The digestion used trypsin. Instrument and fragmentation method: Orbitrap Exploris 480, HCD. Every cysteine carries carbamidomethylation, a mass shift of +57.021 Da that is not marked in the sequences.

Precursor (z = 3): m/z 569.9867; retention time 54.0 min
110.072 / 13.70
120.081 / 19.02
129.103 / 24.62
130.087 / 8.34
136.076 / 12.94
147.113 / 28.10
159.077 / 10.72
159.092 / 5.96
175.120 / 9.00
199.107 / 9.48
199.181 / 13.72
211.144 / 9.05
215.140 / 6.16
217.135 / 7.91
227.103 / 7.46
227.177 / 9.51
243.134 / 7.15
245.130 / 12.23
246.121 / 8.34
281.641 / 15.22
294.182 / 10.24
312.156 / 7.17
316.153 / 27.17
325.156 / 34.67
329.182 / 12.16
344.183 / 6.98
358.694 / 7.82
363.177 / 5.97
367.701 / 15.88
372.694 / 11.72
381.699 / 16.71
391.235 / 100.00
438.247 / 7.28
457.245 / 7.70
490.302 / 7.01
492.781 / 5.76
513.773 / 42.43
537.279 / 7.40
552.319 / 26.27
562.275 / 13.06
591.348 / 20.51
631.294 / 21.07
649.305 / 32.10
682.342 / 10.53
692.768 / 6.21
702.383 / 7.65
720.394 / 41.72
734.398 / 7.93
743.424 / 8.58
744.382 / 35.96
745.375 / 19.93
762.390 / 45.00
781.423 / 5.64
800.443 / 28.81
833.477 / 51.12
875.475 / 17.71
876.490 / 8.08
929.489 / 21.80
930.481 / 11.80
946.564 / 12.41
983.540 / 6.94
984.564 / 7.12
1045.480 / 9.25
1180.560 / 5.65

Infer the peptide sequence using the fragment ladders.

In neutral form, the 3+ precursor at m/z 569.9867 has a mass of 1706.938 Da.

y ladder from the C-terminus, baseline water + proton = 19.018:
y1 147.113: +128.095 = K
y2 294.182: +147.069 = F
y3 391.235: +97.053 = P
y4 490.302: +99.067 = V
y5 591.348: +101.046 = T
y6 720.394: +129.046 = E
y7 833.477: +113.083 = L/I
y8 946.564: +113.087 = L/I
What remains between the final y ion and the whole peptide (MH+)? 761.38 = an open gap

b fragments, read from the N-terminus, starting with one proton (1.007):
b 363.177: +362.170 = an open gap
b 562.275: +199.098 = possibly A + Q
b 649.305: +87.030 = S
b 762.390: +113.085 = L/I
b 875.475: +113.085 = L/I

The steps fix [362.170 Da][199.098 Da]SLLLETVPFK, where a mass stands for residues that they leave open. Leu and Ile weigh the same, so both are written L.

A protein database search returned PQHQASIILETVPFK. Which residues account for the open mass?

PQH weighs 362.170, for the gap of 362.170.
QA weighs 199.096, for the gap of 199.098.
The peptide's calculated mass is 1706.936 Da.

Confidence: near certain
Labelled peaks: 147.113 = y1, 294.182 = y2, 391.235 = y3, 490.302 = y4, 591.348 = y5, 720.394 = y6, 833.477 = y7, 946.564 = y8, 363.177 = b3, 246.121 = b4^2+, 562.275 = b5, 281.641 = b5^2+, 649.305 = b6, 325.156 = b6^2+, 762.390 = b7, 381.699 = b7^2+, 875.475 = b8, 781.423 = b14^2+, 129.103 = y1-H2O, 130.087 = y1-NH3, 702.383 = y6-H2O, 631.294 = b6-H2O, 316.153 = b6-H2O^2+, 744.382 = b7-H2O, 372.694 = b7-H2O^2+, 734.398 = a7, 159.077 = internal AS, 199.181 = internal II-CO, 215.140 = internal LE-CO, 217.135 = internal PF-CO, 227.177 = internal II, 243.134 = internal LE, 245.130 = internal PF, 344.183 = internal LET, 110.072 = imm H, 120.081 = imm F